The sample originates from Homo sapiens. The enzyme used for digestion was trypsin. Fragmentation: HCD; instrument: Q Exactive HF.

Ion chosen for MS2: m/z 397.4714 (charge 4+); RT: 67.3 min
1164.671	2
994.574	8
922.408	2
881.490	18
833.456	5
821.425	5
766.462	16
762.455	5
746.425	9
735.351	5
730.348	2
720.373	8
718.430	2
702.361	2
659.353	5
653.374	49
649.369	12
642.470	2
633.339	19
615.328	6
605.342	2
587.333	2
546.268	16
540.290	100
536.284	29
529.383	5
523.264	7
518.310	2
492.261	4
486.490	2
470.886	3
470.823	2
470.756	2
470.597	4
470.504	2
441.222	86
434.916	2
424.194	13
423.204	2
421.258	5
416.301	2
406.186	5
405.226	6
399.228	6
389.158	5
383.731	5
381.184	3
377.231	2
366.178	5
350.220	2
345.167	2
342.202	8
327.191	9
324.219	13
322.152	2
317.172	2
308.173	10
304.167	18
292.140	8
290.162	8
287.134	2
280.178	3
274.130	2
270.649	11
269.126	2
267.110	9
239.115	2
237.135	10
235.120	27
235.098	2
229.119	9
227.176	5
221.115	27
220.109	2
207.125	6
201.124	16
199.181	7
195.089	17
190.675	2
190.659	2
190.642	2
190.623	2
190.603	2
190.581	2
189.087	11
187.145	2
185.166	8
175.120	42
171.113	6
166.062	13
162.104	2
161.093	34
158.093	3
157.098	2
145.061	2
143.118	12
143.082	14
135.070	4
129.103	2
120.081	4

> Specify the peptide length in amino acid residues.
The peptide is 14 residues long.

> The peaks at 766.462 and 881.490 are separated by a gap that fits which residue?
The spacing of 115.028 matches aspartate (D), whose residue mass is 115.027.

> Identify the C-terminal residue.
R, arginine.

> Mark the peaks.
- y1, 175.120
- y2, 304.167
- y3, 441.222
- y3 2+, 221.115
- y4, 540.290
- y4 2+, 270.649
- y5, 653.374
- y5 2+, 327.191
- y6, 766.462
- y6 2+, 383.731
- y7, 881.490
- y8, 994.574
- y10, 1164.671
- b2, 189.087
- b4, 423.204
- b8, 821.425
- y1-NH3, 158.093
- y2-NH3, 287.134
- y3-NH3, 424.194
- y4-NH3, 523.264
- a2, 161.093
- int(GI-CO), 143.118
- int(GI), 171.113
- int(HG), 195.089
- int(IL-CO), 199.181
- int(LD-CO), 201.124
- int(PH-CO), 207.125
- int(IL), 227.176
- int(LD), 229.119
- int(PH), 235.120
- int(VH), 237.135
- int(HE-CO), 239.115
- int(HE), 267.110
- int(PHG), 292.140
- int(HGI), 308.173
- int(SPH), 322.152
- int(ILD), 342.202
- int(LVH), 350.220
- int(VHE), 366.178
- int(GILD), 399.228
- int(PHGI), 405.226
- int(HGIL), 421.258
- int(PHGIL), 518.310
- int(PHGILD), 633.339

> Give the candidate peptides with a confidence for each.
TSPHGILDILVHER 99%

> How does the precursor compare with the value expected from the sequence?
The error is -0.7 ppm relative to the theoretical m/z of 397.4717.

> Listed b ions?
b2, b4 and b8.